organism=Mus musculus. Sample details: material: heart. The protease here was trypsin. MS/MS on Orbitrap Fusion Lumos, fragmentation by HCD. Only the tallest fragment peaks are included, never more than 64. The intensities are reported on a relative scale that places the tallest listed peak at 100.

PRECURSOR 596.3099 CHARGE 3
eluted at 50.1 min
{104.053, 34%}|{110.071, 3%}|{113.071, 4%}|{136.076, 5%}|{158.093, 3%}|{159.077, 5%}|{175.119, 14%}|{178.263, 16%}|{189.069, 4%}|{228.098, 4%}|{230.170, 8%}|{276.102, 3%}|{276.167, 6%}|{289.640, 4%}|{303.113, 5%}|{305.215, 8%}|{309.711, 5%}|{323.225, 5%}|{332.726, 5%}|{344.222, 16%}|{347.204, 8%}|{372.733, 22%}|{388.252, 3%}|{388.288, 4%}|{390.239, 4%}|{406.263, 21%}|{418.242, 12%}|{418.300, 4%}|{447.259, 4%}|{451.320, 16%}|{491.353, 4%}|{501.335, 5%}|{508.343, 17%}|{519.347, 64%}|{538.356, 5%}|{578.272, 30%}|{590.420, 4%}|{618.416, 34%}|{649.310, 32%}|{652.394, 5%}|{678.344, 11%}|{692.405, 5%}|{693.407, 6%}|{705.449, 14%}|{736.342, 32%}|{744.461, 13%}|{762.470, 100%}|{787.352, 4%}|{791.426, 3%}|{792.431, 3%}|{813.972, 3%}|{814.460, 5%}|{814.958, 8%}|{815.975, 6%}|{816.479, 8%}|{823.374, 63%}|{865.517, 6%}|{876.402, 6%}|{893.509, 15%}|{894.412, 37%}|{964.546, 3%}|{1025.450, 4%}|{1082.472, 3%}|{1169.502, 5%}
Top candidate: (tmtpro)-TLVSGMASSAC(cam)AATR 99%
Monoisotopic mass: 1785.9038 Da; Error: +2.3 ppm; Explained intensity: 74%; Protein: Perilipin-4 (Plin4, O88492); Neutral mass: 1785.908 Da; Stretches of unproven order: none
Peak labels: imm(M) = 104.053, y1-NH3 = 158.093, AS internal = 159.077, y1 = 175.119, GM internal = 189.069, SGM internal = 276.102, y2 = 276.167, y5^2 = 289.640, AC(cam)A internal = 303.113, cleaved tag = 305.215, y3 = 347.204, b1 = 406.263, y4 = 418.242, a2 = 491.353, b2-H2O = 501.335, b2 = 519.347, y5 = 578.272, a3 = 590.420, b3 = 618.416, y6 = 649.310, b4 = 705.449, y7 = 736.342, b5-H2O = 744.461, b5 = 762.470, y8 = 823.374, a6 = 865.517, y9-H2O = 876.402, b6 = 893.509, y9 = 894.412, b7 = 964.546, y10 = 1025.450, y11 = 1082.472, y12 = 1169.502